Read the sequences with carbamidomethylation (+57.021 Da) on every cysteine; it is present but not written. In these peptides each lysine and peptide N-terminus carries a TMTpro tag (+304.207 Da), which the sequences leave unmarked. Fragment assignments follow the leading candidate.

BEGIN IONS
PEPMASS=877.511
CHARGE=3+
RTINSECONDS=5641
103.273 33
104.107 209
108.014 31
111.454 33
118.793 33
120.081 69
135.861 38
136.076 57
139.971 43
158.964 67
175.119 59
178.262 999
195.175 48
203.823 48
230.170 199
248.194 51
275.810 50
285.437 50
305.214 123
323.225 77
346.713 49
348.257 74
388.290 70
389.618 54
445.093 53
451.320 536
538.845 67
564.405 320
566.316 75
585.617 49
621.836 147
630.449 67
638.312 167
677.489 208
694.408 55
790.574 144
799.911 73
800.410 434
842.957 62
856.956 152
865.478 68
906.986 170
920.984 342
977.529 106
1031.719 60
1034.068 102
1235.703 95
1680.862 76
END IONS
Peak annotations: y1 +K (451.320), y2 +I (564.405), y3 +L (677.489), y4 +I (790.574), y6 +LQ (1031.719), b2 +W(diox)D (638.312), b5 2+ +GKD (621.836), b8 2+ +LED (800.410), b9 2+ +L (856.956), b10 2+ +Q (920.984), b11 2+ +I (977.529), b12 2+ +L (1034.068), intact tag (305.214)
First choice: W(diox)DGKDLEDLQILIK (90%)
Mods: dioxidation on W1
Chemical formula: C101[13C]21H199N21[15N]6O35
Theoretical neutral mass: 2629.5149 Da
Matched intensity: 46%
Bond coverage: 8 of 13
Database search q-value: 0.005
Taxon: Mus musculus
Measured neutral mass: 2629.511 Da

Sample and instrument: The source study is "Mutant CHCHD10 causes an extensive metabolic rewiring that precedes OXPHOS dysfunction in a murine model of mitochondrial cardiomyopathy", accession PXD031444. Sample from Mus musculus. Conditions of this sample: material: heart. Proteolysis: trypsin. Spectra were acquired by HCD fragmentation; the instrument was Orbitrap Fusion Lumos.